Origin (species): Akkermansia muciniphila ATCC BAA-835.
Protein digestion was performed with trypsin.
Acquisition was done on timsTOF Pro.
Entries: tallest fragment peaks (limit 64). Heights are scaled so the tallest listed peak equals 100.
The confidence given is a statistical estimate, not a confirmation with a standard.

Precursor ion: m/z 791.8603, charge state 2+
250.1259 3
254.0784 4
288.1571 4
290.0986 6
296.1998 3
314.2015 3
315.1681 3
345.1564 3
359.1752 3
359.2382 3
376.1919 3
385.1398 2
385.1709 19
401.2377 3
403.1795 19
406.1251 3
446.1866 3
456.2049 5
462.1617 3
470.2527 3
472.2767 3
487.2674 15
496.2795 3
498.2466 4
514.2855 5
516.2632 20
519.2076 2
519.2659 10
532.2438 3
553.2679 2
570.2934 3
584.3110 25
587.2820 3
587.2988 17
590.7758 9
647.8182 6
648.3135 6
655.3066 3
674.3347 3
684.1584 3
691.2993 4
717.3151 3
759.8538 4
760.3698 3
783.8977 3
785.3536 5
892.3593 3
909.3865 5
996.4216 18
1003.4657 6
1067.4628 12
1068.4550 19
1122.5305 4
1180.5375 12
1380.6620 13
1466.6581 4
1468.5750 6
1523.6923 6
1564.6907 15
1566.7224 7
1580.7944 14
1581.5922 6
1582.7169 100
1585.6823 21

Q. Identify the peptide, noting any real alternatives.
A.
- DSSLLASM[+15.9949]NEC[+57.0215]ALR (0.99)

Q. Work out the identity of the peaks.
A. {"b3": 290.10, "internal-C[+57.0215]AL": 345.16, "y3": 359.24, "b4-H2O": 385.17, "internal-SSLL": 401.24, "b4": 403.18, "y7-H2O++": 446.19, "b5-H2O": 498.25, "b5": 516.26, "y4": 519.27, "b6": 587.30, "y10++": 590.78, "y5": 648.31, "b7": 674.33, "y7-NH3": 892.36, "y7": 909.39, "y8": 996.42, "y9-CH4SO": 1003.47, "y9": 1067.46, "y10": 1180.54, "y12": 1380.66, "precursor": 1582.72}

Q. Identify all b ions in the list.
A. b3, b4, b5, b6 and b7.